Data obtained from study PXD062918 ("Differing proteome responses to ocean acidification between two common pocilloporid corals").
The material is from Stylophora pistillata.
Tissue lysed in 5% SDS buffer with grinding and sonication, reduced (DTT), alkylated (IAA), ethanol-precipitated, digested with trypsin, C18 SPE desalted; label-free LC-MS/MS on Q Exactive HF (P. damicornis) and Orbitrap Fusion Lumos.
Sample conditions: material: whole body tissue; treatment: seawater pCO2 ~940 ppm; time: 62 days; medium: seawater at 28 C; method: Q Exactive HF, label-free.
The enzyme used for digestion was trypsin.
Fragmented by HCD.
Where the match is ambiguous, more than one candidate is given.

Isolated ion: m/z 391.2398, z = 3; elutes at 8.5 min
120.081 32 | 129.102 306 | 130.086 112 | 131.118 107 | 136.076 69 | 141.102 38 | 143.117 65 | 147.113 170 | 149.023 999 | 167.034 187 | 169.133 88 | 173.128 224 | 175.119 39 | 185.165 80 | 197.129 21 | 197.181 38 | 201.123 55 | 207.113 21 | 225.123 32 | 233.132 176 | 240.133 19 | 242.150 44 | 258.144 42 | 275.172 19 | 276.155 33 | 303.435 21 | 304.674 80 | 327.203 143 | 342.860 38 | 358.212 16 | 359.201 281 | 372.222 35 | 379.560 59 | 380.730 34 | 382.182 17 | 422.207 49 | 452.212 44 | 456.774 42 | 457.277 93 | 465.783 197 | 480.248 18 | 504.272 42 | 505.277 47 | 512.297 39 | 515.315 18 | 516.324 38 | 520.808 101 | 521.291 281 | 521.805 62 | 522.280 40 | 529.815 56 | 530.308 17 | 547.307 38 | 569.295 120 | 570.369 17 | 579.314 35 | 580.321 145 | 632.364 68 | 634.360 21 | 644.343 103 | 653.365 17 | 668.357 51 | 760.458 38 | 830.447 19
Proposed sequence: LQGLKDKIEK 99%
Mods: none; Theoretical neutral mass: 1170.6972 Da; Mass error: +0.3 ppm; Cleavages seen: 6 of 9; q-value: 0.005; Organism: Stylophora pistillata; Precursor neutral mass: 1170.698 Da
Annotation: 147.113 = y1; 276.155 = y2; 632.364 = y5; 760.458 = y6; 380.730 = y6²⁺; 465.783 = y8²⁺; 529.815 = y9²⁺; 242.150 = b2; 129.102 = y1-H2O; 130.086 = y1-NH3; 258.144 = y2-H2O; 372.222 = y6-NH3²⁺; 456.774 = y8-H2O²⁺; 457.277 = y8-NH3²⁺; 520.808 = y9-H2O²⁺; 225.123 = b2-NH3